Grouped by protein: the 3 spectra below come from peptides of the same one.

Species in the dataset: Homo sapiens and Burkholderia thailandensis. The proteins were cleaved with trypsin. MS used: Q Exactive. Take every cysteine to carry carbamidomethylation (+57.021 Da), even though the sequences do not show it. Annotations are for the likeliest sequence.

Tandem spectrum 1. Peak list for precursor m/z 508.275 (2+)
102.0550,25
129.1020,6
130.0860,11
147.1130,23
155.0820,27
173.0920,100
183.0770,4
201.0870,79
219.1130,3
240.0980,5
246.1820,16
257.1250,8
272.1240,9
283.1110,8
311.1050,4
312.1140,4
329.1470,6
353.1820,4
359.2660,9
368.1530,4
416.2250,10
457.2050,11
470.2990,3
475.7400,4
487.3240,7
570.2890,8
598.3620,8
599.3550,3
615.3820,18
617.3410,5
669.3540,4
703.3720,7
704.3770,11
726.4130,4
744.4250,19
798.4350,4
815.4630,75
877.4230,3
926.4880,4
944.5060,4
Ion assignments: y1 +K = 147.1130, y2 +V = 246.1820, y3 +I = 359.2660, y4 +Q = 487.3240, y5 +Q = 615.3820, y6 +E = 744.4250, y7 +A = 815.4630, y8 +E = 944.5060, b2 +AE = 201.0870, b3 +A = 272.1240, y1-H2O = 129.1020, y1-NH3 = 130.0860, y4-NH3 = 470.2990, y5-NH3 = 598.3620, y6-H2O = 726.4130, y7-NH3 = 798.4350, y8-H2O = 926.4880, b2-H2O = 183.0770, a2 = 173.0920, internal QQ = 257.1250, internal AEQ = 329.1470, internal AEQQ = 457.2050, Imm-E = 102.0550
ID: AEAEQQIVK (firm)

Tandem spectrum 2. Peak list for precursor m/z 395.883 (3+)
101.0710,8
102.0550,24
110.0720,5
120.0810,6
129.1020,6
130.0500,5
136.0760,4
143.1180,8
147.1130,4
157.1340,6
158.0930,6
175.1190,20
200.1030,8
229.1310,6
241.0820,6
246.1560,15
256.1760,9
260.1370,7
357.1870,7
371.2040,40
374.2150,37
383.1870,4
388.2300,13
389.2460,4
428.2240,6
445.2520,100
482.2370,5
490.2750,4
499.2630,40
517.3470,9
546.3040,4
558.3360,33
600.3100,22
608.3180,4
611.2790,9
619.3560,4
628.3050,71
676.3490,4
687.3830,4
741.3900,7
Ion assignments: y1 +R = 175.1190, y2 +A = 246.1560, y3 +Q = 374.2150, y4 +A = 445.2520, y5 +L = 558.3360, y6 +E = 687.3830, b2 +RV = 256.1760, b3 +D = 371.2040, b4 +Q = 499.2630, b5 +E = 628.3050, b6 +L = 741.3900, y1-NH3 = 158.0930, y2-NH3 = 229.1310, y3-NH3 = 357.1870, y4-NH3 = 428.2240, b2-NH3^2 = 120.0810, b4-NH3 = 482.2370, b5-NH3 = 611.2790, a5 = 600.3100, internal AQ = 200.1030, Imm-Q = 101.0710, Imm-E = 102.0550
ID: RVDQELAQAR (firm)

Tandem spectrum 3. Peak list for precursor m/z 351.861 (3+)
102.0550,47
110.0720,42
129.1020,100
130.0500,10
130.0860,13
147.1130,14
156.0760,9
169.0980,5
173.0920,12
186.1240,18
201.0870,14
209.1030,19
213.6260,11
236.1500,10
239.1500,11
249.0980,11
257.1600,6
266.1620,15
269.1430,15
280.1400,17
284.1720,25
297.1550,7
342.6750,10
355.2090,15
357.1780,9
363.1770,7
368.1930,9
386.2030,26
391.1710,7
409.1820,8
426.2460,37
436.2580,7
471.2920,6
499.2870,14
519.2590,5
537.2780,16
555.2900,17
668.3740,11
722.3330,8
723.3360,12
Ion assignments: y1 +K = 147.1130, y2 +H = 284.1720, y3 +A = 355.2090, y4 +A = 426.2460, y4^2 = 213.6260, y5 +E = 555.2900, y6 +L = 668.3740, b2 +GK = 186.1240, b3 +A = 257.1600, b4 +E = 386.2030, b5 +L = 499.2870, y1-H2O = 129.1020, y1-NH3 = 130.0860, y2-H2O = 266.1620, y5-H2O = 537.2780, y5-H2O^2 = 269.1430, b2-NH3 = 169.0980, b3-H2O = 239.1500, b4-H2O = 368.1930, a5 = 471.2920, internal AE-CO = 173.0920, internal AE = 201.0870, internal AH = 209.1030, internal AAH = 280.1400, internal EAAH = 409.1820, Imm-E = 102.0550, Imm-H = 110.0720
ID: GKAELEAAHK (firm)

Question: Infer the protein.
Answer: ATP synthase subunit b (atpF, Q2STE5, Burkholderia thailandensis).

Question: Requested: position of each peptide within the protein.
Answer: GKAELEAAHK (50-59), RVDQELAQAR (60-69), AEAEQQIVK (107-115).

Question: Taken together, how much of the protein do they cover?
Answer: Coverage = 29/156 residues = 19%.